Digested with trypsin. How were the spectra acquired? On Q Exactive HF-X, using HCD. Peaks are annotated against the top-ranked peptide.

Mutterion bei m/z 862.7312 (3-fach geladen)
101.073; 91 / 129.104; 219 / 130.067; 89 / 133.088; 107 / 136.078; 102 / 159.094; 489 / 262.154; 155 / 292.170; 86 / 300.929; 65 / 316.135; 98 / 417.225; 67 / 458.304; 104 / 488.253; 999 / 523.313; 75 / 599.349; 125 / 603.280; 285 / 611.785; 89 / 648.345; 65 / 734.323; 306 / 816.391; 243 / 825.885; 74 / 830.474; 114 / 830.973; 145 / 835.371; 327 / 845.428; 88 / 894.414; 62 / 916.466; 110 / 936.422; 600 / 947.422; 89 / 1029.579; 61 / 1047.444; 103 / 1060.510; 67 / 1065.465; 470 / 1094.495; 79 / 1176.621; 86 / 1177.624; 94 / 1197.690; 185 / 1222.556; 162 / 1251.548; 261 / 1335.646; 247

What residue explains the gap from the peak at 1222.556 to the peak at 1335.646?
The step is 113.090; leucine or isoleucine (L/I) has residue mass 113.084 and matches it.

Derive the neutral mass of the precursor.
A neutral mass of 2585.172 Da follows from (m/z − 1.00728) × 3.

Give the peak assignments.
ion	m/z
y2 +SR	262.154
y4 +PE	488.253
y5 +D	603.280
y6 +M	734.323
y7 +T	835.371
y8 +T	936.422
y9 +E	1065.465
y10 +W	1251.548
b2 +YK	292.170
b6	648.345
b8 +MD	894.414
b10 +AE	1094.495
b11 +Q	1222.556
b11(2+)	611.785
b12 +L	1335.646
b14(2+) +WE	825.885
int WE	316.135
imm Q	101.073
imm Y	136.078
imm W	159.094

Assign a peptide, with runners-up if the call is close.
1) YKGLGEMDAEQLWETTMDPESR (confidence 99%)

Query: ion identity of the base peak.
The identity of the m/z 488.253 peak is y4: the last 4 residues (PESR), charge 1+.